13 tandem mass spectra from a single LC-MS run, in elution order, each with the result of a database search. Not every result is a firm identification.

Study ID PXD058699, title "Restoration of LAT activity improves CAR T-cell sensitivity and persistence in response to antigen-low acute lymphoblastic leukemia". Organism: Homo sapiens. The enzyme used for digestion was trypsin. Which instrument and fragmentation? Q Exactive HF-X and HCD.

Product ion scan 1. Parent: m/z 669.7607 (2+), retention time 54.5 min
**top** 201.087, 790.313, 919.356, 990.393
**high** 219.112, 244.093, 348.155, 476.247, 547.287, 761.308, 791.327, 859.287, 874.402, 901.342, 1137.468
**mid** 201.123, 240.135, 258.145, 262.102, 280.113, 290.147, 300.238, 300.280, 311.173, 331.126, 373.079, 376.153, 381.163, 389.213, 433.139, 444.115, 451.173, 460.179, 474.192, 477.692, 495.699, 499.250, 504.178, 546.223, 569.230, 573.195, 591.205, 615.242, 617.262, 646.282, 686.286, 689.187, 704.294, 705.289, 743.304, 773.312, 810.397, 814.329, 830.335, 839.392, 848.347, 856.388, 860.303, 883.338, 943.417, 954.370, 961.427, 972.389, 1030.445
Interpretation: GLSAST(+79.97)M(+15.99)DLSSSS
Match probability: 45%
Alternatives: GLSAS(+79.97)TM(+15.99)DLSSSS [40%]; GLS(+79.97)ASTM(+15.99)DLSSSS [15%]
The site of the modification is ambiguous.
Annotated peaks, taking the likeliest candidate: 280.113 (y3) | 258.145 (b3) | 859.287 (b8) | 972.389 (b9) | 262.102 (y3-H2O) | 240.135 (b3-H2O) | 311.173 (b4-H2O) | 499.250 (b6-H3PO4) | 646.282 (b7-H3PO4) | 761.308 (b8-H3PO4) | 874.402 (b9-H3PO4) | 954.370 (b9-H2O) | 961.427 (b10-H3PO4)

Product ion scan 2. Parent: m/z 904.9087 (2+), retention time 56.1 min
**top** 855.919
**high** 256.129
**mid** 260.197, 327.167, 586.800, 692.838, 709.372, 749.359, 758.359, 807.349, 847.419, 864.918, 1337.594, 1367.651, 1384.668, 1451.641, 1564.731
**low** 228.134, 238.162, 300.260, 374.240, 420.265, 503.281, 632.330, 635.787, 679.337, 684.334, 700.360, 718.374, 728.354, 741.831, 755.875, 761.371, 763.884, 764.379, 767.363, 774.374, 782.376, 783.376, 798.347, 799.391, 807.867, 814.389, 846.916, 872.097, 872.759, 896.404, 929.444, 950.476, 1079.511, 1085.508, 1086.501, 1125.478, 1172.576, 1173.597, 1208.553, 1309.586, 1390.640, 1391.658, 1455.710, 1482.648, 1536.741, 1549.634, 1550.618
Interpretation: (+42.01)-AAAAPDSRVS(+79.97)EEENLK
Match probability: 85%
Alternatives: (+42.01)-AAAAPDS(+79.97)RVSEEENLK [15%]
The site of the modification is ambiguous.
Residues the ladder does not order: A1-A3, P5-D6, S7-R8, V9-S10, L15-K16
Annotated peaks, taking the likeliest candidate: 260.197 (y2) | 374.240 (y3) | 503.281 (y4) | 632.330 (y5) | 761.371 (y6) | 635.787 (y10²⁺) | 1482.648 (y12) | 741.831 (y12²⁺) | 256.129 (b3) | 327.167 (b4) | 782.376 (b8) | 1549.634 (b14) | 929.444 (y8-H3PO4) | 1172.576 (y10-H3PO4) | 586.800 (y10-H3PO4²⁺) | 1384.668 (y12-H3PO4) | 692.838 (y12-H3PO4²⁺) | 1455.710 (y13-H3PO4) | 728.354 (y13-H3PO4²⁺) | 763.884 (y14-H3PO4²⁺) | 799.391 (y15-H3PO4²⁺) | 764.379 (b8-H2O) | 950.476 (b10-H3PO4) | 1079.511 (b11-H3PO4) | 1208.553 (b12-H3PO4) | 1337.594 (b13-H3PO4) | 1451.641 (b14-H3PO4) | 1564.731 (b15-H3PO4) | 228.134 (a3) | 855.919 (precursor-H3PO4²⁺) | 896.404 (precursor-NH3²⁺)

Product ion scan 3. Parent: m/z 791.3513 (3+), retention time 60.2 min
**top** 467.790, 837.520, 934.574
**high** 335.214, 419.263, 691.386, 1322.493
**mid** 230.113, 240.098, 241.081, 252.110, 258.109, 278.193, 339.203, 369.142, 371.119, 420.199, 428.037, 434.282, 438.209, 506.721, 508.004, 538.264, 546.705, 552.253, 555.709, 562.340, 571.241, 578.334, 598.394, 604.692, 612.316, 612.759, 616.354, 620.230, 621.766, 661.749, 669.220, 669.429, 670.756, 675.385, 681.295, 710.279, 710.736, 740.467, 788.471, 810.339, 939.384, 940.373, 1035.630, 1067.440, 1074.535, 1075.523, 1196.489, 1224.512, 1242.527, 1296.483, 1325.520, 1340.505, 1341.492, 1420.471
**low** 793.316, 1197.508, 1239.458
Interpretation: KRES(+79.97)ESES(+79.97)DETPPAAPQLIK
Match probability: 35%
Alternatives: KRES(+79.97)ES(+79.97)ESDETPPAAPQLIK [35%]; KRESES(+79.97)ES(+79.97)DETPPAAPQLIK [15%]
The site of the modification is ambiguous.
Annotated peaks, taking the likeliest candidate: 598.394 (y5) | 669.429 (y6) | 740.467 (y7) | 837.520 (y8) | 419.263 (y8²⁺) | 934.574 (y9) | 467.790 (y9²⁺) | 1035.630 (y10) | 604.692 (b9²⁺) | 669.220 (b10²⁺) | 612.316 (b5-H3PO4) | 555.709 (b9-H3PO4²⁺) | 1239.458 (b10-H3PO4) | 620.230 (b10-H3PO4²⁺) | 1340.505 (b11-H3PO4) | 1420.471 (b11-H2O) | 670.756 (b11-H3PO4²⁺) | 710.736 (b11-H2O²⁺) | 339.203 (internal-PQL) | 578.334 (internal-PAAPQL)

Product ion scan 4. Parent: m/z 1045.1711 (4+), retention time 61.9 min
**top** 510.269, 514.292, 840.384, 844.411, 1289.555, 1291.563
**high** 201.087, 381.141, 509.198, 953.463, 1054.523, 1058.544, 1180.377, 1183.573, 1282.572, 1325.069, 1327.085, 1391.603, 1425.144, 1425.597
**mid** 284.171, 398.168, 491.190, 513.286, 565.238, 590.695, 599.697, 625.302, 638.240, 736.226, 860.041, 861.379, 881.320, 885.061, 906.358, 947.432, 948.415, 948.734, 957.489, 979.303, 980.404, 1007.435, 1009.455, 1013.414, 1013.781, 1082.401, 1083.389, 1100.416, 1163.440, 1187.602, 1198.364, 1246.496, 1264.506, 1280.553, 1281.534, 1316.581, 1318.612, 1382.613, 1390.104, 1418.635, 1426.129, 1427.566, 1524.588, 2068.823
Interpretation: QAS(+79.97)EQENEDSMAEAPESNHPEDQETMETISQDPEHK
Match probability: 90%
Residues the ladder does not order: Q1-E13, P15-H19, P20-M26, S30-Q31, P33-E34, H35-K36
Annotated peaks: 284.171 (y2) | 510.269 (y4) | 625.302 (y5) | 840.384 (y7) | 953.463 (y8) | 1054.523 (y9) | 1183.573 (y10) | 1007.435 (y17²⁺) | 1289.555 (y22²⁺) | 860.041 (y22³⁺) | 1325.069 (y23²⁺) | 1280.553 (y22-H2O²⁺) | 1316.581 (y23-NH3²⁺) | 398.168 (b4-H3PO4) | 736.226 (b6-NH3) | 979.303 (b8-NH3) | 1100.416 (b10-H3PO4) | 1180.377 (b10-H2O) | 565.238 (internal-PESNH)

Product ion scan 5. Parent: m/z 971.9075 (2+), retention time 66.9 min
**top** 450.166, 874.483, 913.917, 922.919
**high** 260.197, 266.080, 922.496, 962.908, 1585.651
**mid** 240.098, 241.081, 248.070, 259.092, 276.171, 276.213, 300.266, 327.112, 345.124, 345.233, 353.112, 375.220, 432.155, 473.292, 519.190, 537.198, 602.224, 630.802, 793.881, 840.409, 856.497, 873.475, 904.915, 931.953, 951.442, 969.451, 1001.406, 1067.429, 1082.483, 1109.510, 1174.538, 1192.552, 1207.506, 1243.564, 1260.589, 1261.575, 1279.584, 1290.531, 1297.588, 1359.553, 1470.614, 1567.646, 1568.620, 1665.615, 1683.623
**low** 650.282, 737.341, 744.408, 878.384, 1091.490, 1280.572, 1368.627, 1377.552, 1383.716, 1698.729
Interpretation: EEISGS(+79.97)PERDIC(+57.02)DDIK
Match probability: 60%
Alternatives: EEIS(+79.97)GSPERDIC(+57.02)DDIK [40%]
The site of the modification is ambiguous.
Annotated peaks, taking the likeliest candidate: 260.197 (y2) | 375.220 (y3) | 650.282 (y5) | 878.384 (y7) | 1260.589 (y10) | 630.802 (y10²⁺) | 259.092 (b2) | 1683.623 (b14) | 1243.564 (y10-NH3) | 737.341 (y13-H3PO4²⁺) | 793.881 (y14-H3PO4²⁺) | 241.081 (b2-H2O) | 1082.483 (b10-H3PO4) | 1470.614 (b13-H3PO4) | 1585.651 (b14-H3PO4) | 1665.615 (b14-H2O) | 1698.729 (b15-H3PO4) | 922.919 (precursor-H3PO4²⁺) | 962.908 (precursor-H2O²⁺)

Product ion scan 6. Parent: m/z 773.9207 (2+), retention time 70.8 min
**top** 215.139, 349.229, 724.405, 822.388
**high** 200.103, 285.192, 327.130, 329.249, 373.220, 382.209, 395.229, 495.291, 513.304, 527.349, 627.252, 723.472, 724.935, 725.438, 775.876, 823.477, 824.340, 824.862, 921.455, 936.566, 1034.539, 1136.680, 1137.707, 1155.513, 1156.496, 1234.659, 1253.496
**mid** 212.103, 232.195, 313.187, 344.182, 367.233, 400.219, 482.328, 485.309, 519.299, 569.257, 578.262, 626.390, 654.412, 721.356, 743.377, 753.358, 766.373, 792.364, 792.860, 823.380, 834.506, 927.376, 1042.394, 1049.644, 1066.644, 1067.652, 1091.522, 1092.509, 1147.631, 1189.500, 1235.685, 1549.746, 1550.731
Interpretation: AAGISLIVPGKS(+79.97)PTR
Match probability: 99%
Residues the ladder does not order: A1-G3, P9-S12, P13-R15
Annotated peaks: 373.220 (y3) | 822.388 (y7) | 921.455 (y8) | 1034.539 (y9) | 1147.631 (y10) | 1234.659 (y11) | 200.103 (b3) | 313.187 (b4) | 400.219 (b5) | 513.304 (b6) | 626.390 (b7) | 724.405 (y7-H3PO4) | 823.477 (y8-H3PO4) | 936.566 (y9-H3PO4) | 1049.644 (y10-H3PO4) | 1136.680 (y11-H3PO4) | 382.209 (b5-H2O) | 495.291 (b6-H2O) | 285.192 (a4) | 485.309 (a6) | 724.935 (precursor-H3PO4²⁺) | 367.233 (internal-IVPG)

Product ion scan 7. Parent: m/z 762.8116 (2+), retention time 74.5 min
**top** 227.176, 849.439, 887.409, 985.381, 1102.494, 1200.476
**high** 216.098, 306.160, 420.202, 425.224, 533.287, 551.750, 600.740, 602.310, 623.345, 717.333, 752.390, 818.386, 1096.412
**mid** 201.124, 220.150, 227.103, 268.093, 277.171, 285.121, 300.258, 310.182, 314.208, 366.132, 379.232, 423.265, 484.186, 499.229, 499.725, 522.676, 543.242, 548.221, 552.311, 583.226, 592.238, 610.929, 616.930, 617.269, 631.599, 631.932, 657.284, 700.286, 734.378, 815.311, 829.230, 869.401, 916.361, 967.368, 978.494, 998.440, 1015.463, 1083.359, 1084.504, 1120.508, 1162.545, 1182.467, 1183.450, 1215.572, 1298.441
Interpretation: ILSQS(+79.97)TDS(+79.97)LNMR
Match probability: 99%
Residues the ladder does not order: M11-R12
Annotated peaks: 306.160 (y2) | 420.202 (y3) | 533.287 (y4) | 700.286 (y5) | 815.311 (y6) | 916.361 (y7) | 1083.359 (y8) | 1298.441 (y10) | 227.176 (b2) | 314.208 (b3) | 602.310 (y5-H3PO4) | 717.333 (y6-H3PO4) | 818.386 (y7-H3PO4) | 985.381 (y8-H3PO4) | 1200.476 (y10-H3PO4) | 600.740 (y10-H3PO4²⁺) | 657.284 (y11-H3PO4²⁺) | 592.238 (b5-NH3)

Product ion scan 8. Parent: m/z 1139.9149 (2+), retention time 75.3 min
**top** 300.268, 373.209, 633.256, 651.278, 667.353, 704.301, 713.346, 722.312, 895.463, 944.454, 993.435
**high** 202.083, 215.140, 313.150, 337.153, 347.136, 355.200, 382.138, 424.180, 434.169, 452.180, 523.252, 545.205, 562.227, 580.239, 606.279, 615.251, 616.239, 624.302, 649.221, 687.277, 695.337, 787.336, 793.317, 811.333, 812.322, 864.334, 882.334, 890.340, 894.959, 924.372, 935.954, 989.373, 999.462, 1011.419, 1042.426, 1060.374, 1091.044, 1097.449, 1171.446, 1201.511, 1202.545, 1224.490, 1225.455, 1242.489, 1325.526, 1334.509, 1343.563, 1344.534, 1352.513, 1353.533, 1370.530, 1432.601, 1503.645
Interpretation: GGSYSQAAC(+57.02)SDSAQGS(+79.97)DVS(+79.97)LTA
Match probability: 90%
Alternatives: GGSYSQAAC(+57.02)SDSAQGS(+79.97)DVSLT(+79.97)A [10%]
The site of the modification is ambiguous.
Residues the ladder does not order: G1-S3, Y4-S5, S10-S12, G15-A22
Annotated peaks, taking the likeliest candidate: 202.083 (b3) | 452.180 (b5) | 580.239 (b6) | 651.278 (b7) | 722.312 (b8) | 882.334 (b9) | 1171.446 (b12) | 1242.489 (b13) | 1370.530 (b14) | 373.209 (y4-H3PO4) | 811.333 (y8-H3PO4) | 1097.449 (y11-H3PO4) | 347.136 (b4-H2O) | 434.169 (b5-H2O) | 562.227 (b6-H2O) | 633.256 (b7-H2O) | 704.301 (b8-H2O) | 864.334 (b9-H2O) | 1225.455 (b13-NH3) | 1352.513 (b14-H2O) | 382.138 (internal-S(+79.97)LT)

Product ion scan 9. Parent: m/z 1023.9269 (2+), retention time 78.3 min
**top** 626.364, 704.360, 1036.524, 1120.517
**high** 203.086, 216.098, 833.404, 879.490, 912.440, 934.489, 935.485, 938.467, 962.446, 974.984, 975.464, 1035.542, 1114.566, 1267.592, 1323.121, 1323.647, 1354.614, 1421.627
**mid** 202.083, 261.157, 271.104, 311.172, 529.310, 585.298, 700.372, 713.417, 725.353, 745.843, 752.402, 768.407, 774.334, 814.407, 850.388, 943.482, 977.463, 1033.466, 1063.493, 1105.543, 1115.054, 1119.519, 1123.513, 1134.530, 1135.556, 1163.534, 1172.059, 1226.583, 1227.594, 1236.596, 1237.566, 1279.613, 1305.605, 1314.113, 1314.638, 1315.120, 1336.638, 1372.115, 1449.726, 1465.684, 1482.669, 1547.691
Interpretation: NSSLGS(+79.97)PSNLC(+57.02)GS(+79.97)PPGSIR
Match probability: 90%
Alternatives: NSS(+79.97)LGSPSNLC(+57.02)GS(+79.97)PPGSIR [10%]
The site of the modification is ambiguous.
Residues the ladder does not order: N1-S2, S3-S6, P7-N9, L10-C11, G12-S13, P15-R19
Annotated peaks, taking the likeliest candidate: 529.310 (y5) | 626.364 (y6) | 850.388 (y8) | 1123.513 (y10) | 1421.627 (y13) | 202.083 (b2) | 752.402 (y8-H3PO4) | 912.440 (y9-H3PO4) | 1226.583 (y12-H3PO4) | 1323.647 (y13-H3PO4) | 1547.691 (y15-H3PO4) | 774.334 (y15-H3PO4²⁺) | 271.104 (b3-H2O) | 1227.594 (y12-H3PO4 iso1)

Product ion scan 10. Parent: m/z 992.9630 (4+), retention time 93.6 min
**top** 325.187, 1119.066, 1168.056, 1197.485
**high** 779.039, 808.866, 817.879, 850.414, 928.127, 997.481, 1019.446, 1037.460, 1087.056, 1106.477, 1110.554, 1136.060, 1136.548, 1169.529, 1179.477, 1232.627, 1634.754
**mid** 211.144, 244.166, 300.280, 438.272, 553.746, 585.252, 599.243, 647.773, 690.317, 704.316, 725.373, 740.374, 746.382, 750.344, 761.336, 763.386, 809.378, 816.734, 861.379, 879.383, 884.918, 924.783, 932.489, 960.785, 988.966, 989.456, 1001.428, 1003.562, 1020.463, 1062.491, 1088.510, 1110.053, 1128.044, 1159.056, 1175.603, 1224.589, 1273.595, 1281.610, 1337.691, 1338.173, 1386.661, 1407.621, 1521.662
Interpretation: EGPTDHLESAC(+57.02)PLNLPLQNNHTAADM(+15.99)YLSPVRS(+79.97)PK
Match probability: 85%
Residues the ladder does not order: E1-L7, S9-A10, P16-N20, T22-D25, M26-L28, P30-S33, P34-K35
Annotated peaks: 244.166 (y2) | 763.386 (y6) | 850.414 (y7) | 1273.595 (y10) | 884.918 (y15²⁺) | 1168.056 (y20²⁺) | 779.039 (y20³⁺) | 1224.589 (y21²⁺) | 816.734 (y21³⁺) | 1281.610 (y22²⁺) | 1338.173 (y23²⁺) | 1386.661 (y24²⁺) | 924.783 (y24³⁺) | 750.344 (b7) | 879.383 (b8) | 1037.460 (b10) | 1197.485 (b11) | 599.243 (b11²⁺) | 647.773 (b12²⁺) | 1407.621 (b13) | 704.316 (b13²⁺) | 1521.662 (b14) | 761.336 (b14²⁺) | 1634.754 (b15) | 817.879 (b15²⁺) | 1169.529 (b21²⁺) | 1119.066 (y20-H3PO4²⁺) | 1159.056 (y20-H2O²⁺) | 1232.627 (y22-H3PO4²⁺) | 1337.691 (y24-H3PO4²⁺) | 861.379 (b8-H2O) | 1019.446 (b10-H2O) | 1179.477 (b11-H2O) | 808.866 (b15-H2O²⁺) | 809.378 (b15-NH3²⁺) | 211.144 (internal-PL) | 325.187 (internal-PLN) | 438.272 (internal-PLNL)

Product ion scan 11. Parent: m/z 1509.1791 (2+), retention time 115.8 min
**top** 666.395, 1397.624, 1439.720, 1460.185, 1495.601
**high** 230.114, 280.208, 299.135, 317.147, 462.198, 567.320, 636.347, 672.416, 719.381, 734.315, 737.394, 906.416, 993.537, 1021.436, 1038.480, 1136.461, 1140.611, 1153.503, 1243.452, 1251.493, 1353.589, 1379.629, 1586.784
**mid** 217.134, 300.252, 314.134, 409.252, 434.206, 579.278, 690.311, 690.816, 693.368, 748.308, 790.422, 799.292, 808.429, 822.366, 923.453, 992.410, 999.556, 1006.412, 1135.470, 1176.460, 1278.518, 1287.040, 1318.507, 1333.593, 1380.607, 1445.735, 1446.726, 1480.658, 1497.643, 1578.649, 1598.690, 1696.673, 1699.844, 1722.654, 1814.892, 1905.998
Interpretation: KTSFDQDS(+79.97)DVDIFPSDFPTEPPSLPR
Match probability: 90%
Residues the ladder does not order: K1-D5, Q6-D7, S8-V10, P14-D16, P18-E20, P21-R26
Annotated peaks: 666.395 (y6) | 993.537 (y9) | 1140.611 (y10) | 1439.720 (y13) | 1586.784 (y14) | 1699.844 (y15) | 1814.892 (y16) | 579.278 (b5) | 822.366 (b7) | 1318.507 (b11) | 1578.649 (b13) | 690.311 (b6-NH3) | 1006.412 (b9-H3PO4) | 1333.593 (b12-H3PO4) | 1480.658 (b13-H3PO4) | 1460.185 (precursor-H3PO4²⁺)

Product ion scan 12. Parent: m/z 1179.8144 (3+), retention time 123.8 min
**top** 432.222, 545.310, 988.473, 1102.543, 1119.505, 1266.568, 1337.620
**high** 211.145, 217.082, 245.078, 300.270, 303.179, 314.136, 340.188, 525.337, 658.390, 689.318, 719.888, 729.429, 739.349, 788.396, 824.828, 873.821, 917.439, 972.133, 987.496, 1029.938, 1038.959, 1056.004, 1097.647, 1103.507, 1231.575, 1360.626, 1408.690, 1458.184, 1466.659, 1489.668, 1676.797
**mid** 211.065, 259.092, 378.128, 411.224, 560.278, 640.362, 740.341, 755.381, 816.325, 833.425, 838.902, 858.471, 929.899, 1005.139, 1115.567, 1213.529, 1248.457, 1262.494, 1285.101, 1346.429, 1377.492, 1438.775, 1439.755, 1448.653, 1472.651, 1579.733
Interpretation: QQFHSKPVDS(+79.97)DS(+79.97)DDDPLEAFMAEVEDQAAR
Match probability: 55%
Alternatives: QQFHS(+79.97)KPVDS(+79.97)DSDDDPLEAFMAEVEDQAAR [20%]; QQFHS(+79.97)KPVDSDS(+79.97)DDDPLEAFMAEVEDQAAR [15%]
The site of the modification is ambiguous.
Annotated peaks, taking the likeliest candidate: 560.278 (y5) | 689.318 (y6) | 788.396 (y7) | 917.439 (y8) | 988.473 (y9) | 1119.505 (y10) | 1266.568 (y11) | 1337.620 (y12) | 1466.659 (y13) | 1579.733 (y14) | 1676.797 (y15) | 838.902 (y15²⁺) | 873.821 (b14²⁺) | 1448.653 (y13-H2O) | 739.349 (b6-NH3) | 824.828 (b14-H3PO4²⁺) | 340.188 (internal-PLE) | 411.224 (internal-PLEA)

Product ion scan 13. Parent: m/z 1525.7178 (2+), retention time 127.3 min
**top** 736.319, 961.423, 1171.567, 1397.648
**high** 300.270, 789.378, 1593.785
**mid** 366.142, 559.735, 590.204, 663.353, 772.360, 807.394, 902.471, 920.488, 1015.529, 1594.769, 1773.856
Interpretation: DFSGLSSLLLEQS(+79.97)PVPEPLPQPDFDDK
Match probability: 90%
Residues the ladder does not order: D1-L8, L10-S13, P14-V15, P16-E17, P18-L19, P20-Q21, P22-K27
Annotated peaks: 736.319 (y6) | 961.423 (y8) | 1171.567 (y10) | 1397.648 (y12) | 1593.785 (y14) | 807.394 (b8) | 920.488 (b9) | 789.378 (b8-H2O) | 902.471 (b9-H2O)